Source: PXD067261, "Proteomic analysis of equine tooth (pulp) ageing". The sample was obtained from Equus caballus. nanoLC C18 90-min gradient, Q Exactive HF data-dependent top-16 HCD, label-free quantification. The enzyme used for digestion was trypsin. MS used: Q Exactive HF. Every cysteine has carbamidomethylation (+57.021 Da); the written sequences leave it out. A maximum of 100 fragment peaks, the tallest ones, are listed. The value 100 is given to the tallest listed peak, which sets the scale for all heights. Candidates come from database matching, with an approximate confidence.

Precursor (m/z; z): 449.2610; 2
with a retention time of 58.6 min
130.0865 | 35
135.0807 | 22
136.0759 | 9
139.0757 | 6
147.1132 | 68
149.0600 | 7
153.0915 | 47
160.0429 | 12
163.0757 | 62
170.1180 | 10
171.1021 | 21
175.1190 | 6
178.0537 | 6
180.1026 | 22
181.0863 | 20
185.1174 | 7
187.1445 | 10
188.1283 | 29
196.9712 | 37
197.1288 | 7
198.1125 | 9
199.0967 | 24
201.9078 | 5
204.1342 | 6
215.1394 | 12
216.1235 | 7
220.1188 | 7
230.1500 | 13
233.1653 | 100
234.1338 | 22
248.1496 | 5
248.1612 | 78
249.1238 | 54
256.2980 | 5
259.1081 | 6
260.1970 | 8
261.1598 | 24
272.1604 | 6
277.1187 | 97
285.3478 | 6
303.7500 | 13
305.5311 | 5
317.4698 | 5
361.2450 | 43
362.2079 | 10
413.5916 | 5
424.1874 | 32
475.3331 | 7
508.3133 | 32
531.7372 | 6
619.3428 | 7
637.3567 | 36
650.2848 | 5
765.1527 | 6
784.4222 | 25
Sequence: LFEFLTK [0.99]
Modifications: none | Elemental formula: C45H68N8O11 | Monoisotopic mass: 896.5008 Da | Intensity explained: 59% | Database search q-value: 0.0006 | Protein: D-dopachrome decarboxylase (DDT, A0A9L0T8N9) | Position in protein: 81-87 | Protein's organism: Equus caballus | Order taken from the database: none
Peak assignments: y1-NH3 (130.0865); y1 (147.1132); internal-LT-CO (187.1445); internal-LT-H2O (197.1288); internal-LT (215.1394); y2-H2O (230.1500); a2 (233.1653); y2 (248.1612); internal-FE-CO (249.1238); internal-FE-H2O (259.1081); b2 (261.1598); internal-FE (277.1187); y3 (361.2450); a3 (362.2079); internal-FEF (424.1874); y4 (508.3133); y5-H2O (619.3428); y5 (637.3567); y6 (784.4222)